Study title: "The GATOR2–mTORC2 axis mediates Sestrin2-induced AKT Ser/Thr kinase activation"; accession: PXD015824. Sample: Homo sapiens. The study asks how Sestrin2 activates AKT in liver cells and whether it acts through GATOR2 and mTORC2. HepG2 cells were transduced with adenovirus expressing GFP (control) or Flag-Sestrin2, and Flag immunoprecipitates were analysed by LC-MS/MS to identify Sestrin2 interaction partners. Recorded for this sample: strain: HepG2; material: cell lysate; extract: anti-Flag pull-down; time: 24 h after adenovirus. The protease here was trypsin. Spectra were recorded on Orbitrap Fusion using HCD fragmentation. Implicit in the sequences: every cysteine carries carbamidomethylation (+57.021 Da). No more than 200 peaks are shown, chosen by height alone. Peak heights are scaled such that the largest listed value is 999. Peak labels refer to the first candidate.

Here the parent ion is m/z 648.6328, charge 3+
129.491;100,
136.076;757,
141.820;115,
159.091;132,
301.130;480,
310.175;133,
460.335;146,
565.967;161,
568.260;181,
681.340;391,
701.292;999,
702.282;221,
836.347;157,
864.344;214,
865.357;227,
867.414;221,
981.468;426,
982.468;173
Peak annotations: {"701.29": "b6", "136.08": "imm Y", "301.13": "b2", "981.47": "y7", "681.34": "y5", "867.41": "y6", "864.34": "b7", "568.26": "y4", "982.47": "y7 iso1", "310.18": "y2", "159.09": "imm W"}
Peptide candidates:
* HYSPTDYVNWLEEYK (confidence 0.99)
Elemental formula: C91H122N20O28 | Calculated mass: 1942.8737 Da | Intensity explained: 78% | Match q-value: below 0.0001 | Source protein: F-box only protein 21 (FBXO21, O94952) | Residues: 87-101 | Observed mass: 1942.877 Da